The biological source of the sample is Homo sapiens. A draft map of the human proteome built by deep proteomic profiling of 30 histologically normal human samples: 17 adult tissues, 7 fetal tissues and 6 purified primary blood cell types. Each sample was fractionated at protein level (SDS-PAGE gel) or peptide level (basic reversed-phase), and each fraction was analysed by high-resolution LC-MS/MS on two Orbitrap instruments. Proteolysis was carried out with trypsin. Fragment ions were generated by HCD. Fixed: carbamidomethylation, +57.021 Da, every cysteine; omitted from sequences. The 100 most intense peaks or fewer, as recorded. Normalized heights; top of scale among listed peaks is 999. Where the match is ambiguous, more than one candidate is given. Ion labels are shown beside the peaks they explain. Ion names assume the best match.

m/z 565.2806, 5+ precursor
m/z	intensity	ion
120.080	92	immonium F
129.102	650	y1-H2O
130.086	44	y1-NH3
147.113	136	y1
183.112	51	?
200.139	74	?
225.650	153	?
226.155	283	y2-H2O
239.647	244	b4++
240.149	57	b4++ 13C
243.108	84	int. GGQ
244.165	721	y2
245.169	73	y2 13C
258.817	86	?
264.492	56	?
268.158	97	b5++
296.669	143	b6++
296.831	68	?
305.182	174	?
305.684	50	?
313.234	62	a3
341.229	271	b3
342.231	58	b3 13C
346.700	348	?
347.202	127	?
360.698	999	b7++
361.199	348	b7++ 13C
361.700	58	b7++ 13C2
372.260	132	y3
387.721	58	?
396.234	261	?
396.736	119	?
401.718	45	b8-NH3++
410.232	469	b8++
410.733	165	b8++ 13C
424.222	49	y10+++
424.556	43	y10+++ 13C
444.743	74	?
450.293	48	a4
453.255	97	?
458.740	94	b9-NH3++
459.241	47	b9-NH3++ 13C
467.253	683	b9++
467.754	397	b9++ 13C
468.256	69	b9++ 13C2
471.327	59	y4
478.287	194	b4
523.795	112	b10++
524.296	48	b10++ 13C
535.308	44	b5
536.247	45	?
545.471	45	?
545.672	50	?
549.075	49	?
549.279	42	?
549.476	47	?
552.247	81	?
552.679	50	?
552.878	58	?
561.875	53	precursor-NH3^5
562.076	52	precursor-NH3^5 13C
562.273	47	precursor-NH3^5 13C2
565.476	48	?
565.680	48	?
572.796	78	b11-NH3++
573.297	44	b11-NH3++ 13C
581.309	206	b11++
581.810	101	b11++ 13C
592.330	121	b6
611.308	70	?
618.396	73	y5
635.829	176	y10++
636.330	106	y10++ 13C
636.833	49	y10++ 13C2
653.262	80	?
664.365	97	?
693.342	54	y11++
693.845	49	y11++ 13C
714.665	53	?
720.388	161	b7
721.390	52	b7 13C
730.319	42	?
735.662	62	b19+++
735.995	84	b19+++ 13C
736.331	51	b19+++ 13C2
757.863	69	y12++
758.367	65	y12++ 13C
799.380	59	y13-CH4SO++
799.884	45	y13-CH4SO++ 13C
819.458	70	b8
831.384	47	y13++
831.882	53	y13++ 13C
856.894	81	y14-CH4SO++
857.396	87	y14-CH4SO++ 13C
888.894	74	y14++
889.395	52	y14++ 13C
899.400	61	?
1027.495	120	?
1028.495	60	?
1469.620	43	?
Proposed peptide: RLAHGGQVNLDM[Oxidation]EDHRDEDFVKPK (prob. 99%)
Formula: C119H188N38O40S
Theoretical neutral mass: 2821.3566 Da
Explained intensity: 76%
Species: Homo sapiens
Measured neutral mass: 2821.367 Da
Stretches of unproven order: R1-A3, H15-D19